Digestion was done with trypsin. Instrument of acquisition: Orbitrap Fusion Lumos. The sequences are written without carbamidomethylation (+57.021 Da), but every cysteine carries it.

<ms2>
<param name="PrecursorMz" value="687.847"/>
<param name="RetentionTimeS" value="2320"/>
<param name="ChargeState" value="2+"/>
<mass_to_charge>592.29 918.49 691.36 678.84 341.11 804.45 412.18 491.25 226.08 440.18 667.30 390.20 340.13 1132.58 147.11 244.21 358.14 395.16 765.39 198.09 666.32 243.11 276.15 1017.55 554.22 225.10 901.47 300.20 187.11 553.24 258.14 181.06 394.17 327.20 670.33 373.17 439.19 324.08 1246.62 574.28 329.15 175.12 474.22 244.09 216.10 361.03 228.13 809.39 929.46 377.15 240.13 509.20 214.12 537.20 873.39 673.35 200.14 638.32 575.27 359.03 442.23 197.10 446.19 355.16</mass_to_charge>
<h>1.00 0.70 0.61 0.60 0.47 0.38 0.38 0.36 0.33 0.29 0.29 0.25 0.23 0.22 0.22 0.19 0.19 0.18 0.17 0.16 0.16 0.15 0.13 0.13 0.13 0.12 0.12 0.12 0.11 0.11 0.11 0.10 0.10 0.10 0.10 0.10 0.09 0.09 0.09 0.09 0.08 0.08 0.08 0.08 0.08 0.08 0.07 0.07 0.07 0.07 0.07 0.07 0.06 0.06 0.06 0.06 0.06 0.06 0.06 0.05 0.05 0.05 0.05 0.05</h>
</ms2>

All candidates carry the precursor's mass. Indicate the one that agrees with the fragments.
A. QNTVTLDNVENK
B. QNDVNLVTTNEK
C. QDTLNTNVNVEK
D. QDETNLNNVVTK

Best fit: B

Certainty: confident, 99%
Identified fragments: y1 147.11, y2 276.15, y3 390.20, y4 491.25, y5 592.29, y6 691.36, y7 804.45, y8 918.49, y9 1017.55, y10 1132.58, y11 1246.62, b2 243.11, b3 358.14, y2-H2O 258.14, y3-NH3 373.17, y4-NH3 474.22, y5-H2O 574.28, y5-NH3 575.27, y6-H2O 673.35, y8-NH3 901.47, b2-H2O 225.10, b2-NH3 226.08, b3-H2O 340.13, b3-NH3 341.11, b4-H2O 439.19, b4-NH3 440.18, b5-H2O 553.24, b5-NH3 554.22, b6-H2O 666.32, b6-NH3 667.30, b7-H2O 765.39, parent-H2O^2 678.84, internal-TN-H2O 198.09, internal-NL-CO 200.14, internal-VN 214.12, internal-TN 216.10, internal-NL 228.13, internal-NE 244.09, internal-VNL 327.20, internal-NDV 329.15, internal-DVNL 442.23, internal-TTNE 446.19